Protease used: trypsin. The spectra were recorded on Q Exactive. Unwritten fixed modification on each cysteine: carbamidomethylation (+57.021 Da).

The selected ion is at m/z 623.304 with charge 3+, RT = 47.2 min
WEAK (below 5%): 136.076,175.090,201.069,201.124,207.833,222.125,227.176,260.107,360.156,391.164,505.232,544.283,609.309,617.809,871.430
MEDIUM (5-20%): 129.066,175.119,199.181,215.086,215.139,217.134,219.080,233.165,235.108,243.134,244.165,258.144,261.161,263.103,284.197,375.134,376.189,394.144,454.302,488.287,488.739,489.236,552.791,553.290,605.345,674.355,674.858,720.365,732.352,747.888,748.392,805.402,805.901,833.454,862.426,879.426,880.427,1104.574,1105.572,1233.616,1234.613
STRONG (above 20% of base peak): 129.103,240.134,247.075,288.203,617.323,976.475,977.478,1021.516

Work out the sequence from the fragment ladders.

The precursor m/z of 623.304 at charge 3+ translates to a neutral mass of 1866.890 Da.

The y-ion series, read from the C-terminus, with a start of 19.018 (water plus a proton):
y1 175.119: +156.101 = R
y2 288.203: +113.084 = L/I
y4 488.287: +200.084 = a gap consistent with A + E
y5 617.323: +129.036 = E
y6 732.352: +115.029 = D
y7 879.426: +147.074 = F
y8 976.475: +97.049 = P
y9 1104.574: +128.099 = K
y10 1233.616: +129.042 = E
Final y -> MH+: 634.28 = unidentified residues

b series, N-terminal residue first, counted from a proton (1.007):
b? 129.066: +128.059 = a gap consistent with Q, or A + G
b? 260.107: +131.041 = M
b? 375.134: +115.027 = D

From b 375.134, y 1233.616 and the neutral mass: 260.15 = a gap consistent with F + L/I

These singly charged ions give only part of the sequence: [128.059]MD[260.15]EKPFDE[200.084]LR. Each L may be isoleucine.

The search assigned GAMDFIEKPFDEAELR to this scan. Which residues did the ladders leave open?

- GA: calculated 128.059, observed 128.059
- FI: calculated 260.152, observed 260.15
- AE: calculated 200.080, observed 200.084
Its calculated mass is 1866.882 Da, and the precursor gives 1866.890.

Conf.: firm
Peaks accounted for: 129.07 [b2]; 175.12 [y1]; 260.11 [b3]; 288.20 [y2]; 360.16 [internal-PFD]; 375.13 [b4]; 376.19 [internal-DFI]; 394.14 [internal-MDF]; 488.29 [y4]; 488.74 [y8 2+]; 489.24 [y8 2+ M+1]; 505.23 [internal-DFIE]; 544.28 [y9-NH3 2+]; 552.79 [y9 2+]; 617.32 [y5]; 732.35 [y6]; 879.43 [y7]; 880.43 [y7 M+1]; 976.48 [y8]; 1104.57 [y9]; 1233.62 [y10]